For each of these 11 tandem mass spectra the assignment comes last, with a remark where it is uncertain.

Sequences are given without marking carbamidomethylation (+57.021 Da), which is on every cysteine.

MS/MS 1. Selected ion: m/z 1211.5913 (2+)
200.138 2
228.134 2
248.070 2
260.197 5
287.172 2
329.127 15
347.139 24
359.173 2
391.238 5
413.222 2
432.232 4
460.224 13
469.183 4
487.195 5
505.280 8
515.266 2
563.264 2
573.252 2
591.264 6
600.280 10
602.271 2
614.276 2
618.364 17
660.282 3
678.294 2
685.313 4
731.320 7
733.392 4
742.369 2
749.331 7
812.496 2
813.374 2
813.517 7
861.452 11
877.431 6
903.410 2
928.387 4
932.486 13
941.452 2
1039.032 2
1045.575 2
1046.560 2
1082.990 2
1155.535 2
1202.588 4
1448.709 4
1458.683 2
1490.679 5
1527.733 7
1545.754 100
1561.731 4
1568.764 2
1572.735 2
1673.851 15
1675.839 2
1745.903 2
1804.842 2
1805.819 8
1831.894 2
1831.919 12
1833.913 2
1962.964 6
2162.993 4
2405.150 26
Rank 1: CSVLMSAKPGCWIAGADINMLK
P(correct): 99%
Formula: C104H172N28O30S4; Precursor error: +0.1 ppm; Matched intensity: 74%
Peak assignments:
ion	m/z
internal AK	200.14
internal IN	228.13
b2	248.07
y2	260.20
internal SAK	287.17
b3-H2O	329.13
b3	347.14
internal INM	359.17
y3	391.24
b4	460.22
y4	505.28
a5	563.26
b5-H2O	573.25
b5	591.26
internal PGCWI	614.28
y5	618.36
b6-H2O	660.28
b6	678.29
internal PGCWIA	685.31
b7-H2O	731.32
y6	733.39
b7	749.33
y8	861.45
b8	877.43
y9	932.49
y10	1045.58
parent-H2O^2+	1202.59
y13	1448.71
y14-H2O	1527.73
y14	1545.75
b14	1561.73
y15	1673.85
y17	1831.92
y18	1962.96
b20	2162.99

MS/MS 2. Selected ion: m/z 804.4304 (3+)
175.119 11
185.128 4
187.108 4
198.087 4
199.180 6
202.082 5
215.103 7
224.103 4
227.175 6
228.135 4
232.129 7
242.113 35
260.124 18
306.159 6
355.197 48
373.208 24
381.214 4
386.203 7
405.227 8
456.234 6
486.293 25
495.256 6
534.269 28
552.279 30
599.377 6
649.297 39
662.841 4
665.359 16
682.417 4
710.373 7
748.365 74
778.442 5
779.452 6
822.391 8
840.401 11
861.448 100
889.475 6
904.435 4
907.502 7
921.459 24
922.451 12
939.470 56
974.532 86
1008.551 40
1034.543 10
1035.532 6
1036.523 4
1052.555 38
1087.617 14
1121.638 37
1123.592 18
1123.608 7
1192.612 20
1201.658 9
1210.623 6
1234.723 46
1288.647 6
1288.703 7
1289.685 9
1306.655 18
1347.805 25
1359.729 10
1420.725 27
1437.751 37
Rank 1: QLLHSCTVIASNLLLVDEVMR
P(correct): 99%
Formula: C104H179N29O32S2; Precursor error: -0.8 ppm; Matched intensity: 62%
Peak assignments:
ion	m/z
y1	175.12
internal IA	185.13
internal VD-CO	187.11
internal LL-CO	199.18
internal SN	202.08
internal VD	215.10
internal LL	227.18
internal NL	228.14
y2	306.16
internal IASN	386.20
y3	405.23
y4	534.27
y5	649.30
b12^2+	662.84
b13-H2O^2+	710.37
y6	748.37
b7-H2O	822.39
b7	840.40
y7	861.45
b8-H2O	921.46
b8-NH3	922.45
b8	939.47
y8	974.53
b9-H2O	1034.54
b9-NH3	1035.53
b9	1052.56
y9	1087.62
b10	1123.59
b11-H2O	1192.61
y10	1201.66
b11	1210.62
b12-H2O	1306.66
y12	1359.73
b13-NH3	1420.73
b13	1437.75

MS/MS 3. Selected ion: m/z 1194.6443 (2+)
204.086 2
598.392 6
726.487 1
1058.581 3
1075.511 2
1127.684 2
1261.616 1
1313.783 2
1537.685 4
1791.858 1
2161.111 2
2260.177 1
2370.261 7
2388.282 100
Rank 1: KVCEAGESTLSVATAASKPLIQK
P(correct): 90%
Formula: C102H178N28O35S; Precursor error: +0.4 ppm; Matched intensity: 87%
Peak assignments:
ion	m/z
y5	598.39
y6	726.49
b10	1075.51
y11	1127.68
b12	1261.62
y13	1313.78
y21	2161.11
y22	2260.18
parent	2388.28

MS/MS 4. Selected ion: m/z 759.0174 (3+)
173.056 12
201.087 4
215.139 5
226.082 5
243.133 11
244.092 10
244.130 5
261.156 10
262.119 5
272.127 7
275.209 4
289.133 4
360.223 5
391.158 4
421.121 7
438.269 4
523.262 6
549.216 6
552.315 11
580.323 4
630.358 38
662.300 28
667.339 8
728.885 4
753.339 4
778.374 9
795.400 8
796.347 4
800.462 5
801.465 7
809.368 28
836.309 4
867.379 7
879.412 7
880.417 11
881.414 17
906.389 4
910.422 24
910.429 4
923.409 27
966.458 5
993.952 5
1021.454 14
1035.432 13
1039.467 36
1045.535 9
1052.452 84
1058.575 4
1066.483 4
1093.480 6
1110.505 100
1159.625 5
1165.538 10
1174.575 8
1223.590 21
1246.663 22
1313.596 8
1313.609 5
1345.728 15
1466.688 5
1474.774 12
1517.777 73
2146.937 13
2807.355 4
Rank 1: KCMELFNEIAEDQDNYKK
P(correct): 99%
Formula: C97H151N25O34S2; Precursor error: +0.3 ppm; Matched intensity: 60%
Peak assignments:
ion	m/z
internal AE	201.09
internal EL-CO	215.14
internal NE-H2O	226.08
internal EL	243.13
internal NE	244.09
internal FN	262.12
y2	275.21
b2	289.13
internal FNE	391.16
internal CME	421.12
y3	438.27
b4	549.22
y4	552.32
b5	662.30
y5	667.34
parent-NH3^3+	753.34
y6-NH3	778.37
y6	795.40
b13-NH3^2+	796.35
b6	809.37
b7-NH3	906.39
y7	910.43
b7	923.41
y16^2+	993.95
y8-H2O	1021.45
b8-NH3	1035.43
y8	1039.47
b8	1052.45
y9-NH3	1093.48
y9	1110.51
b9	1165.54
y10	1223.59
y12	1466.69
y17	2146.94

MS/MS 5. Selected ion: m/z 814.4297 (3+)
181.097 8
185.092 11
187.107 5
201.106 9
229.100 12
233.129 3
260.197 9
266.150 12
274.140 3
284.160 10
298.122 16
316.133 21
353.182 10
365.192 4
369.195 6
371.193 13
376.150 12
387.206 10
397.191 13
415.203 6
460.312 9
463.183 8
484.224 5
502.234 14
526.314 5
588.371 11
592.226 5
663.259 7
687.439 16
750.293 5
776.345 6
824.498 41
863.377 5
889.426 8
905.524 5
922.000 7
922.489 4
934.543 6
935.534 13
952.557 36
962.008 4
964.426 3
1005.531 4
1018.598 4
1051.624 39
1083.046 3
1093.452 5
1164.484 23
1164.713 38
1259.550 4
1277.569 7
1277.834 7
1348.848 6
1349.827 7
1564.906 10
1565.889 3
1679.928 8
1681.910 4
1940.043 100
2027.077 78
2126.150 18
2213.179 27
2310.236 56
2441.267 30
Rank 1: MPSVSPYDSEALLVQHVQSLLK
P(correct): 99%
Formula: C109H177N27O34S; Precursor error: +0.0 ppm; Matched intensity: 89%
Peak assignments:
ion	m/z
internal PS	185.09
internal SV	187.11
a2	201.11
b2	229.10
y2	260.20
internal PSV-H2O	266.15
internal SVS	274.14
internal PSV	284.16
b3-H2O	298.12
b3	316.13
internal VQH	365.19
internal PSVS	371.19
internal PYD	376.15
a4	387.21
b4-H2O	397.19
b4	415.20
y4	460.31
internal SPYD	463.18
b5-H2O	484.22
b5	502.23
y9^2+	526.31
y5	588.37
internal PYDSE	592.23
internal PYDSEA	663.26
y6	687.44
y7	824.50
y16^2+	922.00
y8-H2O	934.54
y8-NH3	935.53
y8	952.56
y17-NH3^2+	962.01
y18-NH3^2+	1005.53
y9	1051.62
b10	1093.45
b11	1164.48
y10	1164.71
b12-H2O	1259.55
b12	1277.57
y14	1564.91
y15	1679.93
y17	1940.04
y18	2027.08
y19	2126.15
y20	2213.18
y21	2310.24
parent	2441.27

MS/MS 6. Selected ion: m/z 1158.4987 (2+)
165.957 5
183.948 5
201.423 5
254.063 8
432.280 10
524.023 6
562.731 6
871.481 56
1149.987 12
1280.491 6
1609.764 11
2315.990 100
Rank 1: SGCECLNEDNEHPLNDALTK
P(correct): 60%
Peak assignments:
ion	m/z
y4	432.28
y8	871.48
parent-NH3^2+	1149.99
y14	1609.76
parent	2315.99

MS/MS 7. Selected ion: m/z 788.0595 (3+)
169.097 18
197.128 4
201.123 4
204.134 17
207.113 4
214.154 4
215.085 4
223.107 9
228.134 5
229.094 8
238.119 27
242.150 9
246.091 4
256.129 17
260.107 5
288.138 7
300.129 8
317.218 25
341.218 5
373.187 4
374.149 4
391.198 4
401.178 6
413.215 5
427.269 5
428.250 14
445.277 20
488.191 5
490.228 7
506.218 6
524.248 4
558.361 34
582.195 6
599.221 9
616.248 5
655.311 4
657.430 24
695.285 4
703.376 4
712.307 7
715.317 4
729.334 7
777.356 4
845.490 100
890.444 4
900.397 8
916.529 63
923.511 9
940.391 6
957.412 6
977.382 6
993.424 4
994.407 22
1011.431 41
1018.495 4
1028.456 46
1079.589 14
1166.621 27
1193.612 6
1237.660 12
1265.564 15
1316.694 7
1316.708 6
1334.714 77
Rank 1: GAMNNQLNNAPASYAGMVLQLGK
P(correct): 99%
Formula: C100H164N30O32S2; Precursor error: -0.1 ppm; Matched intensity: 84%
Peak assignments:
ion	m/z
internal AP	169.10
y2	204.13
internal QL-CO	214.15
internal LN	228.13
internal NN	229.09
internal PAS-H2O	238.12
internal QL	242.15
internal MN	246.09
internal PAS	256.13
b3	260.11
internal GMV	288.14
internal NNA	300.13
y3	317.22
internal VLQ	341.22
b4	374.15
internal LNNA	413.22
y4-H2O	427.27
y4-NH3	428.25
y4	445.28
b5	488.19
internal PASYA	490.23
y5	558.36
b6-NH3	599.22
b6	616.25
y6	657.43
y14^2+	703.38
b7-NH3	712.31
b7	729.33
y8	845.49
y9	916.53
b9-NH3	940.39
b9	957.41
b10-NH3	1011.43
b10	1028.46
y10	1079.59
y11	1166.62
y12	1237.66
b13-H2O	1265.56
y13-H2O	1316.71
y13	1334.71

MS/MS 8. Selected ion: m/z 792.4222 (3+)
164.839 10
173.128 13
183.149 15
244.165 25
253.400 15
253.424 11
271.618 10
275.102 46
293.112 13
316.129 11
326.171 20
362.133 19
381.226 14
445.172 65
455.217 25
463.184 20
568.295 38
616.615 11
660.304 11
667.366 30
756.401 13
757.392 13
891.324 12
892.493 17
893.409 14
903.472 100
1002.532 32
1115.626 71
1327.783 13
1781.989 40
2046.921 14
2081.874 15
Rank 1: [+42.0106]-SYSTLPLDELVLVFDFLHPK
P(correct): 90%
Formula: C114H171N23O32; Precursor error: -0.5 ppm; Matched intensity: 67%
Peak assignments:
ion	m/z
y2	244.17
b2-H2O	275.10
b2	293.11
internal PLD	326.17
b3-H2O	362.13
y3	381.23
internal PLDE	455.22
b4-H2O	463.18
internal PLDEL	568.30
internal PLDELV	667.37
y6	756.40
y7	903.47
y8	1002.53
y9	1115.63
y11	1327.78
y15	1781.99

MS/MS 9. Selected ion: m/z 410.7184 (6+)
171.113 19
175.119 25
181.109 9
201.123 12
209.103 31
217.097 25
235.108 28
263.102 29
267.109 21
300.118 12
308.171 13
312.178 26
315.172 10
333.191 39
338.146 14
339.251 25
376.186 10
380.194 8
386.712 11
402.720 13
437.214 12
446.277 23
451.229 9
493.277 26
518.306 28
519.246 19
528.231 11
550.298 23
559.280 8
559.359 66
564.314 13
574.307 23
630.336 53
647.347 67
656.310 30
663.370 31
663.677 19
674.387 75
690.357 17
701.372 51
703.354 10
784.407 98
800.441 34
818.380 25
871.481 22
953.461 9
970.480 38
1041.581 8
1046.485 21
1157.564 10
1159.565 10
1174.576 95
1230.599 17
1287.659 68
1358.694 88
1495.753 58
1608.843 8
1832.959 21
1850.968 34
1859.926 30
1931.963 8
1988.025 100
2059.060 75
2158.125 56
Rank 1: MGIVAHEILHALGFWHEQSRK
P(correct): 99%
Formula: C112H171N33O28S; Precursor error: -1.0 ppm; Matched intensity: 53%
Peak assignments:
ion	m/z
internal GI	171.11
internal AH-CO	181.11
internal AH	209.10
internal HE	267.11
internal VAH	308.17
y5-H2O^2+	315.17
internal AHE	338.15
internal HEI	380.19
internal VAHE	437.21
internal AHEI	451.23
internal HEIL	493.28
y4	518.31
y8^2+	559.28
y5	647.35
y6	784.41
y7-NH3	953.46
y7	970.48
y9	1174.58
y10	1287.66
y11	1358.69
y12	1495.75
y13	1608.84
y15-H2O	1832.96
y15	1850.97
y16	1988.03
y17	2059.06
y18	2158.13

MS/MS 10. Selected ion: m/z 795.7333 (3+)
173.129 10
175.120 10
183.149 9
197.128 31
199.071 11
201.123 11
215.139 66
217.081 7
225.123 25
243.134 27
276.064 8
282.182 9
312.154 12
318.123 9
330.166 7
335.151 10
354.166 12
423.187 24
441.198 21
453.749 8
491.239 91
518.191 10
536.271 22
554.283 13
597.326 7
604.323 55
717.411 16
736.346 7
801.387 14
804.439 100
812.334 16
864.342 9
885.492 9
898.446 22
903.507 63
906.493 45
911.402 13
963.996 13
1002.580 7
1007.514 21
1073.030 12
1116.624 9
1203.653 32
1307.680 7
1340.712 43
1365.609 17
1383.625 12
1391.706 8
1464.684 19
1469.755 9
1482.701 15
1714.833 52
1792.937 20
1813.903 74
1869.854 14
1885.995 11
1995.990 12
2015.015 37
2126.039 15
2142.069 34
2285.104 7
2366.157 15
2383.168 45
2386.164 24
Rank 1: ELESLVNMEHSNVVSLLGVCR
P(correct): 99%
Formula: C100H169N29O34S2; Precursor error: -2.0 ppm; Matched intensity: 67%
Peak assignments:
ion	m/z
internal SL-CO	173.13
y1	175.12
internal ES-H2O	199.07
internal SL	201.12
a2	215.14
internal ES	217.08
b2-H2O	225.12
b2	243.13
internal LES-H2O	312.15
y2-NH3	318.12
internal LES	330.17
y2	335.15
b3-H2O	354.17
b4-H2O	441.20
y4	491.24
b5-H2O	554.28
y5	604.32
y6	717.41
y7	804.44
y8-H2O	885.49
b8-H2O	898.45
y8	903.51
y17^2+	964.00
y9	1002.58
y18^2+	1007.51
y10	1116.62
y11	1203.65
y12	1340.71
b12-H2O	1365.61
b12	1383.63
b13-H2O	1464.68
y13	1469.76
b13	1482.70
y15	1714.83
y16	1813.90
y18-H2O	1995.99
y19-NH3	2126.04

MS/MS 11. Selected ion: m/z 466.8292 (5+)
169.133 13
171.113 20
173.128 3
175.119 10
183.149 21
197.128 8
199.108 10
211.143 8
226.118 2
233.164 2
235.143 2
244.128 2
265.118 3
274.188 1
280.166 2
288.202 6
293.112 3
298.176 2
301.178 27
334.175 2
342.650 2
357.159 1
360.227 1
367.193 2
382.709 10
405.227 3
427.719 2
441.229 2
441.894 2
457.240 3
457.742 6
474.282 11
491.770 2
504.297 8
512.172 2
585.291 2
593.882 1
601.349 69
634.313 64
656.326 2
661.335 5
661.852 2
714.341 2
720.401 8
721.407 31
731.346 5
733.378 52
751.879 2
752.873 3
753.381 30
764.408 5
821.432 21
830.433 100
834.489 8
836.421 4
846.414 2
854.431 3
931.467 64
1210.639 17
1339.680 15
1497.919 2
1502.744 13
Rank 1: NCGHFLVYELDKTPACHLR
P(correct): 99%
Formula: C102H156N30O29S2; Precursor error: +0.0 ppm; Matched intensity: 16%
Peak assignments:
ion	m/z
y1	175.12
y2	288.20
internal FLV	360.23
y7^2+	427.72
y8^2+	491.77
y4	585.29
y5	656.33
y11-H2O^2+	661.34
y12^2+	751.88
y6	753.38
y7-H2O	836.42
y7	854.43
y10	1210.64
y11	1339.68
y12	1502.74

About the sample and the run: The origin of the sample is Nematostella vectensis. Proteins were proteolysed with trypsin. The instrument was Q Exactive. Fragment m/z values are singly charged equivalents where a charge could be assigned, and as recorded otherwise.